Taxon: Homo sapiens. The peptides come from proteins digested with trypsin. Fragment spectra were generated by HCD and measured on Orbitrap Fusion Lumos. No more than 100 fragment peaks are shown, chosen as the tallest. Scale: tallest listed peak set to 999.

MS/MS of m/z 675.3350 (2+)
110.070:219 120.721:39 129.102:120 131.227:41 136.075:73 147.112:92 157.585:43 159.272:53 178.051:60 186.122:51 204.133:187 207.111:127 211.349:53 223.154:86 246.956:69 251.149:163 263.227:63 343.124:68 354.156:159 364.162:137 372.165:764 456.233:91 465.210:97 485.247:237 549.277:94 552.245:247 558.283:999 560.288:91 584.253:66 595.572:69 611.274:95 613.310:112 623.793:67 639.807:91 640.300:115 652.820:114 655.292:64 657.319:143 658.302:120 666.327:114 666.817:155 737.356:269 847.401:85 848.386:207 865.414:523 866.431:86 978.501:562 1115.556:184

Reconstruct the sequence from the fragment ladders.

Neutral precursor mass: 1348.655 Da, from m/z 675.3350 at charge 2+.

Take water plus a proton (19.018) as the start and read the y series from the C-terminus:
y1 147.112: +128.094 = K
y2 204.133: +57.021 = G
y3 364.162: +160.029 = C(+57.02)
y4 465.210: +101.048 = T
y5 552.245: +87.035 = S
y6 737.356: +185.111 = K(+57.02)
y7 865.414: +128.058 = Q
y8 978.501: +113.087 = L/I
y9 1115.556: +137.055 = H
The last y ion falls 234.11 short of MH+, which corresponds to a gap (could be A + Y, or F + S, or H + P, in either order)

b-ion ladder, read starting at the N-terminus, from a single proton (1.007):
b(n) 372.165: +371.158 = an unread stretch
b(n) 485.247: +113.082 = L/I
b(n) 613.310: +128.063 = Q

What the steps support is [234.11]HLQK(+57.02)STC(+57.02)GK; they leave the rest open. Mass does not tell L from I, so L stands for either.

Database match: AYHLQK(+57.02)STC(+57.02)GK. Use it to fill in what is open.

Gap 234.11 -> AY (234.100)
Total: 1348.656 Da calculated, 1348.655 Da from the precursor.

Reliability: 0.90
Peaks accounted for: 110.070 [imm H] | 129.102 [y1-18] | 136.075 [imm Y] | 147.112 [y1] | 186.122 [y2-18] | 204.133 [y2] | 207.111 [a2] | 223.154 [int. HL-28] | 251.149 [int. HL] | 354.156 [b3-18] | 364.162 [y3] | 372.165 [b3] | 465.210 [y4] | 485.247 [b4] | 549.277 [y9-18^2] | 552.245 [y5] | 558.283 [y9^2] | 613.310 [b5] | 639.807 [y10^2] | 666.327 [precursor-18^2] | 666.817 [precursor-17^2] | 737.356 [y6] | 847.401 [y7-18] | 848.386 [y7-17] | 865.414 [y7] | 978.501 [y8] | 1115.556 [y9]